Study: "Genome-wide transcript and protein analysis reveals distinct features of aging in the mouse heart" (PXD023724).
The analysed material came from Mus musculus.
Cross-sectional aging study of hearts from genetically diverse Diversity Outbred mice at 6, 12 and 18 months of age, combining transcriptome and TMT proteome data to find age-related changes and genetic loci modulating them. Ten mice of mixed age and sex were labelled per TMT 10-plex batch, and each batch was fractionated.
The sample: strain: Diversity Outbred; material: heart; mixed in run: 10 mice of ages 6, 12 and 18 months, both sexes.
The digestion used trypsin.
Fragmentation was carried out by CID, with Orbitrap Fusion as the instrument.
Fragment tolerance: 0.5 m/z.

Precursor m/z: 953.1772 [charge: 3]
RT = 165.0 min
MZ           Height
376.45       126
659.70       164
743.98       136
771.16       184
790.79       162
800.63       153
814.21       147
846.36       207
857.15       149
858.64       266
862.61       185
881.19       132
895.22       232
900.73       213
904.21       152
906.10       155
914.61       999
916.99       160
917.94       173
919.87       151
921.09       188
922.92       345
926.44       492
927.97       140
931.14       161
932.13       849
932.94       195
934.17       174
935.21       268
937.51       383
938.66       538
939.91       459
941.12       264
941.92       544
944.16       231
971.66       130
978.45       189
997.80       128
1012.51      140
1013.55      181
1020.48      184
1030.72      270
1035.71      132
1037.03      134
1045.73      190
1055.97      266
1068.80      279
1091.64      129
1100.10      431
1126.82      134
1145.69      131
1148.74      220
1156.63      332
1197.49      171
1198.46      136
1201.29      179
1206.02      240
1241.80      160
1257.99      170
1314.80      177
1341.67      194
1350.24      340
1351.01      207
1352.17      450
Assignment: [TMT6plex]-NLSNAEIC[Carbamidomethyl]SVFLLDQNELVAK[TMT6plex] plus a sodium ion in place of a proton (+21.982 Da), site not determined
Confidence: 40%
Other possibilities: other (60%)
Interpreted peaks:
376.45: y1
659.70: b10++ or y4
771.16: y11++
858.64: b6
914.61: b14++
944.16: y14++
971.66: b7
978.45: b15++
1012.51: y7-H2O
1013.55: y7-NH3
1030.72: y7
1035.71: b16++
1100.10: b17++
1156.63: b18++
1201.29: y19++
1206.02: b19++
1241.80: b20++
1257.99: y20++